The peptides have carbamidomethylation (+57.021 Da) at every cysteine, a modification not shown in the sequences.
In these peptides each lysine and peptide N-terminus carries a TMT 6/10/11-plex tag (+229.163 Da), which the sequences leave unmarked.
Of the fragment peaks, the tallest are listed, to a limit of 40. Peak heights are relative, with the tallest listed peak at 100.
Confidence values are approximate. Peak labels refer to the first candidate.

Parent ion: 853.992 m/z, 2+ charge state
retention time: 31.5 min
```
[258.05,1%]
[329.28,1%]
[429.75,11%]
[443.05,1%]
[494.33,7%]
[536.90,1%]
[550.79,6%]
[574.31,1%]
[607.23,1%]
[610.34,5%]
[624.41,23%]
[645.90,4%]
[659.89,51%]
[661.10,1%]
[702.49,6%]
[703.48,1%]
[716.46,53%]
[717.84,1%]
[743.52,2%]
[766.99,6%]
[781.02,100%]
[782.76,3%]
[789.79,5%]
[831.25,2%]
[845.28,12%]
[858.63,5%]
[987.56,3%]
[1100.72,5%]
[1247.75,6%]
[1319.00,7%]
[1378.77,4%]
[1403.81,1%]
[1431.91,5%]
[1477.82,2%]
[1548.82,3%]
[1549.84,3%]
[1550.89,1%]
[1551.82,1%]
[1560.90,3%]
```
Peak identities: y(10) at 1378.77, b(1) at 329.28, b(3) at 743.52, b(4) at 858.63, b(5) at 987.56, b(5)++ at 494.33, b(6) at 1100.72, b(6)++ at 550.79, b(7) at 1247.75, b(7)++ at 624.41, b(8) at 1319.00, b(8)++ at 659.89, b(9) at 1431.91, b(9)++ at 716.46, b(10) at 1560.90, b(10)++ at 781.02, y(6)-H2O at 702.49, p-H2O++ at 845.28
Candidates: {"VGKDELFALEQ": 0.99}
Formula: C72[13C]8H129N15[15N]2O23
Backbone bonds with an ion: 9 of 10
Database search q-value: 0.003
From protein: Fascin (FSCN1, Q16658)
Taxon: Homo sapiens
Specificity: one end was not made by the enzyme

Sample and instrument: Sample organism: Homo sapiens. The sample: material: cell line lysate. Digest: trypsin. These are CID spectra acquired on Orbitrap Fusion. The fragment scans are low resolution (about ±0.5 m/z).